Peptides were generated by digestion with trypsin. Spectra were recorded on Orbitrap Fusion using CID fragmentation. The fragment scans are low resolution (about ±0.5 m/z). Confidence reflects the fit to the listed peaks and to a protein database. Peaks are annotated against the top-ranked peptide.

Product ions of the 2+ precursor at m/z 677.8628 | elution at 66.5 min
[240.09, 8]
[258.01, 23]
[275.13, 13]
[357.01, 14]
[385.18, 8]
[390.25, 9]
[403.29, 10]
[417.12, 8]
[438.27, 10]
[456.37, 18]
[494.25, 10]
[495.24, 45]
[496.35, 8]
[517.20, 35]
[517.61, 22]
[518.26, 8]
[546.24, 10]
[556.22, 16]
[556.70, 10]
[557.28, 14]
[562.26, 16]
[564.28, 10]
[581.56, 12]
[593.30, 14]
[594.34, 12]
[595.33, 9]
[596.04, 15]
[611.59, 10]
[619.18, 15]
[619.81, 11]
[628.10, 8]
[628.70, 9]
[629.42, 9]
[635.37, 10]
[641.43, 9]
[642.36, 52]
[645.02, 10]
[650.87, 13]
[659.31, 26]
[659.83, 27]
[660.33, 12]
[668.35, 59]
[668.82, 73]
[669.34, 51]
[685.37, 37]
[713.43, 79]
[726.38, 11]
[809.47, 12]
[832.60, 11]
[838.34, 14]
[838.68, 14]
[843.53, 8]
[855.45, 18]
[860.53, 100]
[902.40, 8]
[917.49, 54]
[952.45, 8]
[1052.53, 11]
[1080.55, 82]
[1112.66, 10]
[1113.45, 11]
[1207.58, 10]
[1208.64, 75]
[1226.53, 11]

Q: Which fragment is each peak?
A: 275.13: y2 | 438.27: y3 | 495.24: y4 | 642.36: y5 | 838.34: y7 | 952.45: y8 | 403.29: b3 | 517.20: b4 | 713.43: b6 | 860.53: b7 | 917.49: b8 | 1080.55: b9 | 1208.64: b10 | 385.18: b3-H2O | 843.53: b7-NH3 | 1052.53: a9 | 668.82: precursor-H2O^2+ | 496.35: y4 M+1

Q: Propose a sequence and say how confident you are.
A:
  RVFNPVFGYQK, 0.99

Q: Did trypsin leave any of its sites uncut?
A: 1: after R1.

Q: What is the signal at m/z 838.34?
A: mz=838.34; ion=y7; description=the last 7 residues (PVFGYQK), charge 1+